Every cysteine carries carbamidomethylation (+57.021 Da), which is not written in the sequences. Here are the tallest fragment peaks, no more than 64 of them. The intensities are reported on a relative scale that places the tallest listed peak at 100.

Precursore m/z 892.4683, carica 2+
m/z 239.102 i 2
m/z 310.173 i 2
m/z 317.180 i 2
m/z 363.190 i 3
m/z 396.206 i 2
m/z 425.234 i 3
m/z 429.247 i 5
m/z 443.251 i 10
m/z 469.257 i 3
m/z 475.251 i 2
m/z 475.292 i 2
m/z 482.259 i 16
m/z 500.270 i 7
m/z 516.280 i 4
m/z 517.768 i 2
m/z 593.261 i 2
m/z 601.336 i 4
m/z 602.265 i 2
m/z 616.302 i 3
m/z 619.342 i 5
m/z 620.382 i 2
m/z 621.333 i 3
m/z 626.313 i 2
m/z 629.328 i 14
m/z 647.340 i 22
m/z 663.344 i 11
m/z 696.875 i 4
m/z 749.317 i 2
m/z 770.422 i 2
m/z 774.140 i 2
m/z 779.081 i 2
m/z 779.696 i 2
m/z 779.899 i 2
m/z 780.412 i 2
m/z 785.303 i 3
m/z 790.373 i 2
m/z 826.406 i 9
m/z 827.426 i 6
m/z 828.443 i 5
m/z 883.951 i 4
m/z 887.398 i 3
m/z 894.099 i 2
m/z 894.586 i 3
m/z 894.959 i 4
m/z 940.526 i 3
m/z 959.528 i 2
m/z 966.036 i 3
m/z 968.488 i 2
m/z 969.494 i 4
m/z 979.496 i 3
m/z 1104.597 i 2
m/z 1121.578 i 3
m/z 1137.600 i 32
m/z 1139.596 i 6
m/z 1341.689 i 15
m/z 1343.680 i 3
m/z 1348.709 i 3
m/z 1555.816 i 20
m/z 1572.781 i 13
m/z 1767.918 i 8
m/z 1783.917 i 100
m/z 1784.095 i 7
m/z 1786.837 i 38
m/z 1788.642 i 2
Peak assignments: y4+ 429.247, y5+ +S 516.280, y6+ +F 663.344, y7+ +Y 826.406, y10+ +PTI 1137.600, y12+ +GF 1341.689, y13+ +K[hydroxyisobutyryl] 1555.816, b3+ +EVK[hydroxyisobutyryl] 443.251, b4+ +G 500.270, b5+ +F 647.340, b9+ 1121.578, b3-H2O+ 425.234, b4-H2O+ 482.259, b5-H2O+ 629.328, b7-H2O+ 827.426, b8-H2O+ 940.526, b10-NH3++ 626.313, a5+ 619.342, prec-NH3++ 883.951, prec+ 1783.917
Match: EVK[hydroxyisobutyryl]GFPTIYFSPANK
Confidence in the match: 0.90
Other possibilities: none
Mods: hydroxyisobutyrylation on K3
Molecular formula: C85H126N18O24
Monoisotopic mass: 1782.9192 Da
Precursor mass error: +1.6 ppm
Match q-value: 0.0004
Specificity: one end was not made by the enzyme
Residues whose order the peaks leave open: E1-V2, P6-I8, P12-K15

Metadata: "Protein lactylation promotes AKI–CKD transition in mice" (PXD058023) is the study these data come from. Biological source: Mus musculus. Sample details: material: kidney. The proteins were cleaved with trypsin. Instrument for these spectra: timsTOF Pro. Where isotope peaks gave a fragment's charge, it was converted to its singly charged m/z.